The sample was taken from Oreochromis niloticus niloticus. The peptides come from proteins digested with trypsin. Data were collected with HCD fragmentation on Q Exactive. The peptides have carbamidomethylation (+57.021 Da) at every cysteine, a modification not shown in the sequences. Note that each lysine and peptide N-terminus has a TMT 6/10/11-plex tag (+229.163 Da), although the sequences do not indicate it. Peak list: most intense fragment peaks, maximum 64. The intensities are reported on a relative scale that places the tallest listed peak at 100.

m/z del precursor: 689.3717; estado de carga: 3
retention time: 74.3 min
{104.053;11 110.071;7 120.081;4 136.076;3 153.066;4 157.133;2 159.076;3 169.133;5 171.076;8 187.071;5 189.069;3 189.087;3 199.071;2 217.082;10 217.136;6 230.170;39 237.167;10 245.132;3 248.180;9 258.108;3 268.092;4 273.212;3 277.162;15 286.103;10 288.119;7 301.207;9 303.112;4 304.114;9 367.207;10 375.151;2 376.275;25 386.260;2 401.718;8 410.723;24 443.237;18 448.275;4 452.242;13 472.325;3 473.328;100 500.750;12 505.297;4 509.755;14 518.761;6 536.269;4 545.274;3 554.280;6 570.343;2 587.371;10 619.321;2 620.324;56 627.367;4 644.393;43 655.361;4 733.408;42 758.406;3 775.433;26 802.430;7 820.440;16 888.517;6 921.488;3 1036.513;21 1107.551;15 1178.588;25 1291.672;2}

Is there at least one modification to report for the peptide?
Yes, as follows: deamidation on N8.

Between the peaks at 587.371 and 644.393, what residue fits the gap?
Here the gap is 57.022, a match for glycine (G) with its residue mass of 57.021.

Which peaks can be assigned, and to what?
y1 +K = 376.275 | y2 +P = 473.328 | y2(2+) = 237.167 | y3 +N = 587.371 | y4 +G = 644.393 | y5 +M = 775.433 | y6 +I = 888.517 | b1 +A = 301.207 | b2 +F = 448.275 | b3 +G = 505.297 | b4 +D = 620.324 | b5 +L = 733.408 | b6 +S = 820.440 | b7 +T = 921.488 | b8 +N[+0.9840] = 1036.513 | b9 +A = 1107.551 | b10 +A = 1178.588 | b11 +I = 1291.672 | y3-17 = 570.343 | y4-17 = 627.367 | y5-17 = 758.406 | b6-18 = 802.430 | a1 = 273.212 | N[+0.9840]A-28 internal = 159.076 | ST-18 internal = 171.076 | N[+0.9840]A internal = 187.071 | MG internal = 189.069 | ST internal = 189.087 | TN[+0.9840]-18 internal = 199.071 | TN[+0.9840] internal = 217.082 | IM-28 internal = 217.136 | IM internal = 245.132 | N[+0.9840]AA internal = 258.108 | STN[+0.9840]-18 internal = 286.103 | TN[+0.9840]A internal = 288.119 | MGN internal = 303.112 | STN[+0.9840] internal = 304.114 | STN[+0.9840]A internal = 375.151 | imm(M) = 104.053 | imm(F) = 120.081 | tag ion = 230.170

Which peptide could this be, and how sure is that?
1. AFGDLSTN[+0.9840]AAIMGNPK 0.99

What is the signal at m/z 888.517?
m/z 888.517 represents y6, namely the last 6 residues (IMGNPK), charge 1+.

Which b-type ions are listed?
b1, b2, b3, b4, b5, b6, b7, b8, b9, b10 and b11.